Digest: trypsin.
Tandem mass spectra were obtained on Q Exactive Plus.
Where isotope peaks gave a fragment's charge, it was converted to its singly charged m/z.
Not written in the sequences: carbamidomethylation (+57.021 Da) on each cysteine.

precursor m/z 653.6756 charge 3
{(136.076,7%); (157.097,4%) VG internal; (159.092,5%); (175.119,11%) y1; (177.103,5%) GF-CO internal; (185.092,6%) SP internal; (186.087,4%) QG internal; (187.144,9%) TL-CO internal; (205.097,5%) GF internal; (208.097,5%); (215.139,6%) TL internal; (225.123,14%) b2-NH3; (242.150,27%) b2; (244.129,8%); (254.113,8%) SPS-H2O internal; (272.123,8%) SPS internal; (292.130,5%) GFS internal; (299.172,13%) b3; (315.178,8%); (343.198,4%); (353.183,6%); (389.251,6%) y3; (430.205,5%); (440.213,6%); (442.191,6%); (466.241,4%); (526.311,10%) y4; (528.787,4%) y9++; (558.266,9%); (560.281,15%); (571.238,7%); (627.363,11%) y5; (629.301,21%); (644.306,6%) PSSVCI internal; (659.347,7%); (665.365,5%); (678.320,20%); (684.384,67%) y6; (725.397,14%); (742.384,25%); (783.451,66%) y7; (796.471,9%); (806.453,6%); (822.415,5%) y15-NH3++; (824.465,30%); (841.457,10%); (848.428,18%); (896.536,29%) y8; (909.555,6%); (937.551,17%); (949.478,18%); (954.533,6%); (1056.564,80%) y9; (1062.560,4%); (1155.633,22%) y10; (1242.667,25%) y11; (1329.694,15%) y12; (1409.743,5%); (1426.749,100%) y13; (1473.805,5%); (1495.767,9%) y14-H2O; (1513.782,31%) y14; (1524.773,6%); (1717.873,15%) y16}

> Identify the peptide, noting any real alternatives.
LQGFSPSSVCIVGTHTLR - 99%

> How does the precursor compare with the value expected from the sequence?
A theoretical m/z of 653.6754 puts the error at +0.3 ppm.